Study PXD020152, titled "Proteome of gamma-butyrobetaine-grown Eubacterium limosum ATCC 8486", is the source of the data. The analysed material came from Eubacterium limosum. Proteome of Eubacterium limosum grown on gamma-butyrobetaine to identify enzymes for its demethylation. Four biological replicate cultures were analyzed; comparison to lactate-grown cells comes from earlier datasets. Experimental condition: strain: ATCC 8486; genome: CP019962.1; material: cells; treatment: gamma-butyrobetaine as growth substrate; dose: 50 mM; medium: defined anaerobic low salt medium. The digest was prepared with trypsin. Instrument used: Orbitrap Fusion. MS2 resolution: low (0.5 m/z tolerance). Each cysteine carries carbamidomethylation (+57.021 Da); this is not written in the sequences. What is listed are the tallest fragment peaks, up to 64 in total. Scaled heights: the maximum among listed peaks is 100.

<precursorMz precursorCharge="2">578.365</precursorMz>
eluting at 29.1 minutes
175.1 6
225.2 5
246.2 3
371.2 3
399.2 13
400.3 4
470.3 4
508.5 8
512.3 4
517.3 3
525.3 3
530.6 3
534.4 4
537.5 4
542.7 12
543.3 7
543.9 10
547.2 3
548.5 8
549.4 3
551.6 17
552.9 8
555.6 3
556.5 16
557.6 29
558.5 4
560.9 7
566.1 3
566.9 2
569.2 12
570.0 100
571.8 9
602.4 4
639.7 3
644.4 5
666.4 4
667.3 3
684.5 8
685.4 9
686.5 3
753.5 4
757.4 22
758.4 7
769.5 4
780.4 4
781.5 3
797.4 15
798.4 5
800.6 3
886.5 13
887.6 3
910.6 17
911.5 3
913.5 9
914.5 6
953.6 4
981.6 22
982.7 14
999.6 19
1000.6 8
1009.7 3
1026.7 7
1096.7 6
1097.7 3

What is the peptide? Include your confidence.
RIEIATILAR
Conf.: 0.99

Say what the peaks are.
* 175.1 = y1
* 246.2 = y2
* 371.2 = a3
* 399.2 = b3
* 400.3 = b3 M+1
* 512.3 = b4
* 569.2 = p-H2O++
* 644.4 = y6
* 666.4 = b6-H2O
* 684.5 = b6
* 757.4 = y7
* 758.4 = y7 M+1
* 769.5 = a7
* 780.4 = b7-NH3
* 797.4 = b7
* 798.4 = b7 M+1
* 886.5 = y8
* 887.6 = y8 M+1
* 910.6 = b8
* 911.5 = b8 M+1
* 953.6 = a9
* 981.6 = b9
* 982.7 = b9 M+1
* 999.6 = y9
* 1000.6 = y9 M+1

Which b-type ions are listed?
b3, b4, b6, b7, b8 and b9.

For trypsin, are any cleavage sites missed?
Count: 1. Location: after R1.

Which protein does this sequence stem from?
ABC transporter ATP-binding protein (B2M23_00710, A0AAC9QR59), residues 142 to 151; the same sequence is also encoded elsewhere (other genes: 2).

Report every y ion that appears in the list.
y1, y2, y6, y7, y8 and y9.